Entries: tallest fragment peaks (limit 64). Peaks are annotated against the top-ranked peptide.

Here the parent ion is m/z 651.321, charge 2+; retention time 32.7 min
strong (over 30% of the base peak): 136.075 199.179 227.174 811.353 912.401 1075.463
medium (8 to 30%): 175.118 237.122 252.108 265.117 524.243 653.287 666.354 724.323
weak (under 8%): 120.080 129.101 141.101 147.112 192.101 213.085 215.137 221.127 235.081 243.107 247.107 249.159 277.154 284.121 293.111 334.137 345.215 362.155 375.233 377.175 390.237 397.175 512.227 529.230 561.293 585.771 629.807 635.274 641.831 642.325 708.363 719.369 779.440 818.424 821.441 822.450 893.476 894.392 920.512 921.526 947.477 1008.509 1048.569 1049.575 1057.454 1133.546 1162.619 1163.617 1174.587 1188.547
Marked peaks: F immonium 120.080; Y immonium 136.075; y1+ 175.118; a2+ 199.179; b2+ 227.174; internal YT-CO 237.122; internal YT-H2O 247.107; internal IY-CO 249.159; internal YT 265.117; internal IY 277.154; y3+ 377.175; b3+ 390.237; y7-H2O++ 397.175; y4+ 524.243; y9-H2O++ 529.230; y10-H2O++ 585.771; y5-H2O+ 635.274; y5+ 653.287; y6+ 724.323; y7+ 811.353; y8-H2O+ 894.392; y8+ 912.401; y9-H2O+ 1057.454; y9+ 1075.463; y10+ 1188.547
Best candidate: IIYTSAEFSDR
Conf.: 0.99
Bond coverage: 9 of 10
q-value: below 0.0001
From protein: Uncharacterized protein C45G9.5 (C45G9.5, Q09278)
Observed mass: 1300.627 Da
Order not fixed by the main ion series: S9-D10

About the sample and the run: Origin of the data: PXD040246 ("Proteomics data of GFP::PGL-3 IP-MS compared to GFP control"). Sample source (organism): Caenorhabditis elegans. Experimental condition: material: embryos; treatment: heat stress (26 °C); extract: GFP-Trap immunoprecipitation. The proteins underwent trypsin digestion. Instrument used: Orbitrap Exploris 480. Fragmentation used: HCD.